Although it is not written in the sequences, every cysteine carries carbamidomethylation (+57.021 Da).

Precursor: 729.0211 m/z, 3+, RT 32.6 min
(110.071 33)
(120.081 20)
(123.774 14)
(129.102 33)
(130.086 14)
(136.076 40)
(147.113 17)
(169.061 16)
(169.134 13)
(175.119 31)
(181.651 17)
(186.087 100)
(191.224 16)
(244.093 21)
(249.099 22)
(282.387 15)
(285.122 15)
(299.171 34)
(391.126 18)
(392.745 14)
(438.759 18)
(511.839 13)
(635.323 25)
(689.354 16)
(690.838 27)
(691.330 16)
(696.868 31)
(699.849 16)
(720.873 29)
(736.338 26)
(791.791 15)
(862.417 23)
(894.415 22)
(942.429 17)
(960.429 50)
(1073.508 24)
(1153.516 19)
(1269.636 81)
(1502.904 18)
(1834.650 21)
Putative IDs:
  ANIVNEM[Oxidation]QPVISHW[Dioxidation]ANASR - 35%
  another sequence or form - 65%
Interpreted peaks:
175.119 y1+
736.338 y6+
960.429 y8+
1073.508 y9+
1269.636 y11+
635.323 y11++
894.415 y15++
186.087 b2+
299.171 b3+
690.838 y12-NH3++
862.417 y15-CH4SO++
169.061 b2-NH3+
244.093 int. NE
391.126 int. NEM[Oxidation]
110.071 Imm-H

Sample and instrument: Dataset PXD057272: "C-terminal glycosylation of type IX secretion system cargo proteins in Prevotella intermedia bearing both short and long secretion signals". Origin (species): Prevotella intermedia ATCC 25611 = DSM 20706. Sample details: strain: ATCC 25611; medium: brain-heart infusion and tryptic soy broth with hemin, vitamin K and cysteine; time: 24 h growth. The digesting enzyme was trypsin. Spectra were acquired on Orbitrap Fusion Lumos.